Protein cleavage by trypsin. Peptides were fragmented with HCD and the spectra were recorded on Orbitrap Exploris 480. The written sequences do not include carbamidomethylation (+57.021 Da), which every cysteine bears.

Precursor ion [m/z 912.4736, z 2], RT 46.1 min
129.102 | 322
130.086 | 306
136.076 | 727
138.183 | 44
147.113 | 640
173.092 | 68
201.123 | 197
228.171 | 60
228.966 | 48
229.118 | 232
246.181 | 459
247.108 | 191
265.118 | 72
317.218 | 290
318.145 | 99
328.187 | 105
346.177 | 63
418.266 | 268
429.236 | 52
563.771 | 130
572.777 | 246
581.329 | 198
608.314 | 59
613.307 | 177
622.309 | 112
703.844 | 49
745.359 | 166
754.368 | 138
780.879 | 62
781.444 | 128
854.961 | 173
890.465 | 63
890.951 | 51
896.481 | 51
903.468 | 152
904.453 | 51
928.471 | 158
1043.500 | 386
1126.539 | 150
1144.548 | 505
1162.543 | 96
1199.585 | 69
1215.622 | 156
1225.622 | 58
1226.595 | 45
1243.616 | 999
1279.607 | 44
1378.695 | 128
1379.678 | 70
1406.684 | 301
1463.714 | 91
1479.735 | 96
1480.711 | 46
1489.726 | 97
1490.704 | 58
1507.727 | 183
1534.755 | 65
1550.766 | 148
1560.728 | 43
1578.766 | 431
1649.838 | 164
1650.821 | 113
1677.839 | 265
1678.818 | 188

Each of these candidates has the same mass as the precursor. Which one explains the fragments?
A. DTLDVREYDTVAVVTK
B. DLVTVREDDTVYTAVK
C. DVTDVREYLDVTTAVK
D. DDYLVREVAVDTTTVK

Result: B, DLVTVREDDTVYTAVK. Count of matched b and y ions: 3 for A, 23 for B, 11 for C and 5 for D.

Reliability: 99%
Fragment annotation: 129.10 y1-H2O, 130.09 y1-NH3, 136.08 Imm-Y, 147.11 y1, 173.09 internal TA, 201.12 a2, 228.17 y2-H2O, 229.12 b2, 246.18 y2, 247.11 internal YT-H2O, 265.12 internal YT, 317.22 y3, 328.19 b3, 418.27 y4, 429.24 b4, 563.77 b10-H2O++, 572.78 b10++, 581.33 y5, 613.31 b11-H2O++, 622.31 b11++, 703.84 b12++, 745.36 b13-H2O++, 754.37 b13++, 780.88 b14-H2O++, 781.44 y7, 854.96 y15++, 896.48 y8, 903.47 parent-H2O++, 928.47 b8, 1043.50 b9, 1126.54 b10-H2O, 1144.55 b10, 1215.62 a11, 1226.60 b11-NH3, 1243.62 b11, 1279.61 y11-NH3, 1378.70 y12-NH3, 1406.68 b12, 1479.74 y13-NH3, 1489.73 b13-H2O, 1490.70 b13-NH3, 1507.73 b13, 1550.77 a14, 1578.77 b14, 1649.84 a15, 1677.84 b15